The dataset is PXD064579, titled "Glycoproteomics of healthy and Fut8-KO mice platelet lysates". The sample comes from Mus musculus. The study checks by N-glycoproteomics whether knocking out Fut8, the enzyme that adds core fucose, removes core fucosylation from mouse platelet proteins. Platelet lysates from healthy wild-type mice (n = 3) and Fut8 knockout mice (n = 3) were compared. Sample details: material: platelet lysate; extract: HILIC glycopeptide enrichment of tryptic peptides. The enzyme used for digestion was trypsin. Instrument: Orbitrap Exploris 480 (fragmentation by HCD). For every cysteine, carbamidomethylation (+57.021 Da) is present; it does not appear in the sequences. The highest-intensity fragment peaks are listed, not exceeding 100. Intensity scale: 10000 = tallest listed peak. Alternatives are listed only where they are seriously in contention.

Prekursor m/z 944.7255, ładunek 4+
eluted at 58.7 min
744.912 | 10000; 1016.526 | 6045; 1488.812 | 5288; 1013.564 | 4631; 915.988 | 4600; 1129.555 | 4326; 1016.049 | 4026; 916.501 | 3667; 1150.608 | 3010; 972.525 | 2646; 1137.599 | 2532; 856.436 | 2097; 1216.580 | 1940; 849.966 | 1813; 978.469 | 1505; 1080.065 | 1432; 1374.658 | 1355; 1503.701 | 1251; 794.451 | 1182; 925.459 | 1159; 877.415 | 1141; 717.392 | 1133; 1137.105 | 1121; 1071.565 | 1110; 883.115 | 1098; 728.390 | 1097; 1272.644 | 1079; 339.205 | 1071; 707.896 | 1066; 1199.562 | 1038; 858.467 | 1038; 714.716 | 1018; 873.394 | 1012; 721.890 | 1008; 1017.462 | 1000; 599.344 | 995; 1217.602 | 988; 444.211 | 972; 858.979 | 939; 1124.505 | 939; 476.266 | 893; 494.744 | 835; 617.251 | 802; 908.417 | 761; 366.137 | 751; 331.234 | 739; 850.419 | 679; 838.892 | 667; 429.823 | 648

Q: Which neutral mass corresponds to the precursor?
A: 3774.873 Da, which is the difference m/z − 1.00728 multiplied by 4.

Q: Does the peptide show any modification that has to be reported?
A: None to report.

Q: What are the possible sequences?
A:
  KVIEEEQCLSGTENQSLDQVPLQHPSEQIQAIK (99%)

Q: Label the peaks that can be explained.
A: {"331.234": "y3", "916.501": "y8", "1013.564": "y9", "1150.608": "y10", "1488.812": "y13", "744.912": "y13^2+", "794.451": "y14^2+", "858.467": "y15^2+", "915.988": "y16^2+", "972.525": "y17^2+", "1016.049": "y18^2+", "1080.065": "y19^2+", "1137.105": "y20^2+", "883.115": "y24^3+", "599.344": "b5", "728.390": "b6", "856.436": "b7", "1129.555": "b9", "1216.580": "b10", "1374.658": "b12", "1503.701": "b13", "873.394": "b15^2+", "849.966": "y15-NH3^2+", "1071.565": "y19-NH3^2+", "1199.562": "b10-NH3", "908.417": "b16-NH3^2+", "339.205": "int(PLQ)", "444.211": "int(QSLD)", "1137.599": "y20^2+ M+1"}

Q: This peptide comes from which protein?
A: cGMP-inhibited 3',5'-cyclic phosphodiesterase 3A (Pde3a, Q9Z0X4), residues 1088 to 1120.

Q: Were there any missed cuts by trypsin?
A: After K1; 1 in total.

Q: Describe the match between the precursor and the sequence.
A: -0.1 ppm, based on a calculated m/z of 944.7256.